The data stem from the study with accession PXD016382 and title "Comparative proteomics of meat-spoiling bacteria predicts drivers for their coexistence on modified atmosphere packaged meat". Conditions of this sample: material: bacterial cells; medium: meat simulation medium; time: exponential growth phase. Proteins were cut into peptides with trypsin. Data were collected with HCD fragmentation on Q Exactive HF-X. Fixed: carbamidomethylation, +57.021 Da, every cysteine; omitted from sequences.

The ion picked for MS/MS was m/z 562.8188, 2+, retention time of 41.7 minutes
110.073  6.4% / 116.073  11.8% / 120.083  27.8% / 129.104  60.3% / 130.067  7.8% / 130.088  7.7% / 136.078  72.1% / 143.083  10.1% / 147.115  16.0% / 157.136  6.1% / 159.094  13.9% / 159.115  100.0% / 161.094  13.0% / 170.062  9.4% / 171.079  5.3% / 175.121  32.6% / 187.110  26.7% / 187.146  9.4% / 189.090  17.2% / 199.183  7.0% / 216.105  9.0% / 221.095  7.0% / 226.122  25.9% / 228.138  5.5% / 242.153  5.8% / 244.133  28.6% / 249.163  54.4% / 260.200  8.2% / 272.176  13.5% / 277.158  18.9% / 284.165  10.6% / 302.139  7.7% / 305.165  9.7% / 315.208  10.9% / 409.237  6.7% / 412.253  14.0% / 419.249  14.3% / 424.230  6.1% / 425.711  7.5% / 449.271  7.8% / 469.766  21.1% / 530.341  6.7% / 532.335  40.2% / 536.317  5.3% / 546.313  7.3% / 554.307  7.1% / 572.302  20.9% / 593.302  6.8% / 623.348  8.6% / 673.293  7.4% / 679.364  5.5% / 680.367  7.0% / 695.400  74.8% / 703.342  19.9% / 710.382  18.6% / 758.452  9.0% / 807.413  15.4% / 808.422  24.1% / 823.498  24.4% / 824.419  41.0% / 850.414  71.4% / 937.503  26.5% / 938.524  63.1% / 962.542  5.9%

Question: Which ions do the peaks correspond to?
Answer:
175.121,y1 +R
419.249,y3 +MI
532.335,y4 +L
695.400,y5 +Y
823.498,y6 +K
412.253,y6++
938.524,y7 +D
469.766,y7++
187.110,b2 +SV
302.139,b3 +D
593.302,b5 +KY
159.115,a2
554.307,prec-NH3++
136.078,immonium Y

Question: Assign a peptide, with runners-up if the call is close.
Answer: SVDKYLMIR
Confidence: 99%
Apparently also in the isolation window: YIFMYHPR, charge 2, m/z 563.79; its peaks: y2 272.176, b2 277.158, y3 409.237, b3 424.230, y4 572.302, y5 703.342, y6 850.414